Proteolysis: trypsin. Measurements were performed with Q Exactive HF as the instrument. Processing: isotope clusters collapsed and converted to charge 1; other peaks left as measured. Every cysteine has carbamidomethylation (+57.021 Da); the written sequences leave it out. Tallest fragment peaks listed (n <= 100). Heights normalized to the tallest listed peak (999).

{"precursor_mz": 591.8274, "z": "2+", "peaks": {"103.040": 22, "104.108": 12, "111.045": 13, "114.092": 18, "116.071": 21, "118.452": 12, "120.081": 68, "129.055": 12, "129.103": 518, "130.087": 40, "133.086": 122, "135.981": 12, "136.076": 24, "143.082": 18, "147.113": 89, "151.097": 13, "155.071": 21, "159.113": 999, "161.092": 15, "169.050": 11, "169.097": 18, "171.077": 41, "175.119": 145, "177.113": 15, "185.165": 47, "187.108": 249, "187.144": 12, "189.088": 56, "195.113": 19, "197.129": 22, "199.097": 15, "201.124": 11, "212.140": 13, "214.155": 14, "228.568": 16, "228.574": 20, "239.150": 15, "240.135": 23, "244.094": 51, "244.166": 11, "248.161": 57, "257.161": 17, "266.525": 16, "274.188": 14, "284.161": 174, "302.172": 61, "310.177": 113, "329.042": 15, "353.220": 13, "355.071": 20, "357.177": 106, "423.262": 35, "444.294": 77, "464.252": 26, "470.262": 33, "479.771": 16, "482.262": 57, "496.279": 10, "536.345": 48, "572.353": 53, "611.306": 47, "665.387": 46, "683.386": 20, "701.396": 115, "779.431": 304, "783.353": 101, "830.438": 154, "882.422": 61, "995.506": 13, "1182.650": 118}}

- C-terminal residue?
  Residue: arginine (R).

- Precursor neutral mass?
  That works out to 1181.640 Da: (m/z − 1.00728) × 2.

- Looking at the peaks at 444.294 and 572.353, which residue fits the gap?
  Spacing 128.059 -> glutamine (Q), residue mass 128.059.

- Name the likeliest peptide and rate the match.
  (-17.03)-QLKEEQGLVR
Certainty: 99%

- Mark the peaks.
  175.119 y1+ | 274.188 y2+ | 444.294 y4+ | 572.353 y5+ | 701.396 y6+ | 830.438 y7+ | 479.771 y8++ | 353.220 b3+ | 482.262 b4+ | 611.306 b5+ | 257.161 y2-NH3+ | 683.386 y6-H2O+ | 464.252 b4-H2O+ | 197.129 a2+ | 1182.650 precursor+

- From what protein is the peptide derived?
  rRNA-processing protein UTP23 homolog (Utp23, Q9CX11), residues 177 to 186.

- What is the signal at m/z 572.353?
  The identity of the m/z 572.353 peak is y5+: the last 5 residues (QGLVR), charge 1+.

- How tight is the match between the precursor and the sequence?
  Since the calculated m/z is 591.8275, the error works out to -0.2 ppm.